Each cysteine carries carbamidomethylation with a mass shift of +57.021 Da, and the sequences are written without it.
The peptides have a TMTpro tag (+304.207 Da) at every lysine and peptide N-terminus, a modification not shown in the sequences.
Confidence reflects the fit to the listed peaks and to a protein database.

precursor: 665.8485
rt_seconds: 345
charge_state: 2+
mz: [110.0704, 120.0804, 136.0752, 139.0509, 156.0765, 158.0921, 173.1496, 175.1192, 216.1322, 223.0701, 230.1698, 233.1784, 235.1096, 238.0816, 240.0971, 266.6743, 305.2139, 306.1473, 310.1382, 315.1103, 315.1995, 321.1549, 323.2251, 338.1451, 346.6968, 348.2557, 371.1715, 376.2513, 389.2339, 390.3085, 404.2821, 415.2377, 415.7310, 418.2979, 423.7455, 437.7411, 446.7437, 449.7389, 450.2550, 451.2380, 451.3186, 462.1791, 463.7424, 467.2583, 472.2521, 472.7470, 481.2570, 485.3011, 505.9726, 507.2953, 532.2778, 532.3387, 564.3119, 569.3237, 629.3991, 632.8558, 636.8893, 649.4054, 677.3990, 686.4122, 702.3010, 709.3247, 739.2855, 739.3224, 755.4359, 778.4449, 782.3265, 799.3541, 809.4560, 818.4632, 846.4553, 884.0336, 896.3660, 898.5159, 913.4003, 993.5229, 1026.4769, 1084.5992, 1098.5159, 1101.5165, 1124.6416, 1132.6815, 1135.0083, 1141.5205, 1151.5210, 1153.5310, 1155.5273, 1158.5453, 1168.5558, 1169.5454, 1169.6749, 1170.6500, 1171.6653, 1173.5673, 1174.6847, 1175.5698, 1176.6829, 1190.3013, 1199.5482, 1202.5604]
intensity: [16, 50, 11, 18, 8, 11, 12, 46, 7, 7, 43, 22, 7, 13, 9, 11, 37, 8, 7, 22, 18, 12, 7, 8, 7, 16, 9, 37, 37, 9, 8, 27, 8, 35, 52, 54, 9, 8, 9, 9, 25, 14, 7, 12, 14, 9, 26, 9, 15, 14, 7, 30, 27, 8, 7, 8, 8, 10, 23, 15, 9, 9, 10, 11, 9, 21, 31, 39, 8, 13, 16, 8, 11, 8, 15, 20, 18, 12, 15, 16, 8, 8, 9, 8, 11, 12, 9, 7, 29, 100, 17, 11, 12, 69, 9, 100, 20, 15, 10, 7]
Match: LNPGCFYR
Confidence: high, 99%
Modifications: only the fixed ones | Elemental formula: C54[13C]7H92N14[15N]2O15S | Monoisotopic mass: 1329.6824 Da | Cleavages seen: 7 of 7 | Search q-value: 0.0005 | Protein match: Fibronectin type-III domain-containing protein 3A (FNDC3A, Q9Y2H6) | Position in protein: 628-635 | Order not shown by the fragments: none
Peaks accounted for: 120.08 is immonium F; 175.12 is y1; 799.35 is y6; 305.21 is cleaved tag; 418.30 is b1; 782.33 is y6-17; 532.34 is b2; 315.11 is int PGC; 993.52 is b6; 846.46 is b5; 913.40 is y7; 686.41 is b4; 462.18 is int PGCF; 321.15 is y2-17; 896.37 is y7-17; 158.09 is y1-17; 136.08 is immonium Y; 702.30 is y5; 390.31 is a1; 629.40 is b3

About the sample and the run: The sample was taken from Homo sapiens. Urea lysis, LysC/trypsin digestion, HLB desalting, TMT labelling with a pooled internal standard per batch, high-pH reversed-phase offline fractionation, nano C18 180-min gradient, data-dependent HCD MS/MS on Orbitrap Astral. Recorded for this sample: run type: fraction series; material: spinal cord tissue; extract: high-pH reversed-phase peptide fraction; fraction: 06. The proteins underwent trypsin digestion. Recorded with HCD fragmentation (instrument: Orbitrap Astral).